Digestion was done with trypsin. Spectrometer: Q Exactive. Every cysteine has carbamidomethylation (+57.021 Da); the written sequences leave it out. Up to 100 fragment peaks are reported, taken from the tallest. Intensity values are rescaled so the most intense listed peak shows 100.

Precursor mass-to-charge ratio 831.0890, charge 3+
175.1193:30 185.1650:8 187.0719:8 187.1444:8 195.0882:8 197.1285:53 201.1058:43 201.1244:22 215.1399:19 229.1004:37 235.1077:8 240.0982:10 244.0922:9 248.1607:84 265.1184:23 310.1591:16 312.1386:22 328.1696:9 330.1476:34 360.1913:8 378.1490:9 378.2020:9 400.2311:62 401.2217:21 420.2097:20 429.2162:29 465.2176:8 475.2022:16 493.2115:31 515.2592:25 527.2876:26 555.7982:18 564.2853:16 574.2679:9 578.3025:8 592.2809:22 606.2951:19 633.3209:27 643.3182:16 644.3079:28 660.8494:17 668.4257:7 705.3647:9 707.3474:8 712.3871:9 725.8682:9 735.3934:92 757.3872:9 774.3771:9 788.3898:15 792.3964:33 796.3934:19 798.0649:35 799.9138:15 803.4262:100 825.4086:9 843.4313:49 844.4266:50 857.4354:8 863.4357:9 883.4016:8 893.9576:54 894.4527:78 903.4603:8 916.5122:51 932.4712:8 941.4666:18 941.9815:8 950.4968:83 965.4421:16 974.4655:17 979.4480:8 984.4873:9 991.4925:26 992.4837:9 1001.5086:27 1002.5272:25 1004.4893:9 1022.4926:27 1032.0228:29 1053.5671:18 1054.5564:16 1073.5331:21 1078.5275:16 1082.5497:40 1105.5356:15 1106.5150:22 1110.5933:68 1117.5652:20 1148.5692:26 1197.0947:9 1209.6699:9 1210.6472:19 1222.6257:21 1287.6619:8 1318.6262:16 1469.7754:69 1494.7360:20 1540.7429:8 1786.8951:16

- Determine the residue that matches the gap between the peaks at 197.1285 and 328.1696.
  gap=131.0411; residue=methionine (M); residue mass=131.0405

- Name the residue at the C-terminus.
  Lysine, K.

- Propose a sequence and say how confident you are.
  VPMTYITSEPYVGHLGLGGVGDTK
Reliability: 0.99
Could also be: none

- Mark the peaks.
  248.1607 [y2]; 420.2097 [y4]; 633.3209 [y7]; 803.4262 [y9]; 916.5122 [y10]; 1053.5671 [y11]; 527.2876 [y11^2+]; 1110.5933 [y12]; 555.7982 [y12^2+]; 1209.6699 [y13]; 1469.7754 [y15]; 735.3934 [y15^2+]; 799.9138 [y16^2+]; 843.4313 [y17^2+]; 1786.8951 [y18]; 893.9576 [y18^2+]; 950.4968 [y19^2+]; 1032.0228 [y20^2+]; 1082.5497 [y21^2+]; 798.0649 [y23^3+]; 197.1285 [b2]; 328.1696 [b3]; 429.2162 [b4]; 592.2809 [b5]; 705.3647 [b6]; 1022.4926 [b9]; 941.9815 [y19-17^2+]; 310.1591 [b3-18]; 574.2679 [b5-18]; 401.2217 [a4]; 564.2853 [a5]; 825.4086 [prec-17^3+]; 187.1444 [internal IT-28]; 195.0882 [internal GH]; 201.1058 [internal PM-28]; 215.1399 [internal IT]; 229.1004 [internal PM]; 265.1184 [internal TY]; 312.1386 [internal PMT-18]; 330.1476 [internal PMT]; 360.1913 [internal PYV]; 378.2020 [internal TYI]; 493.2115 [internal PMTY]; 606.2951 [internal PMTYI]; 707.3474 [internal PMTYIT]; 894.4527 [y18^2+ isotope]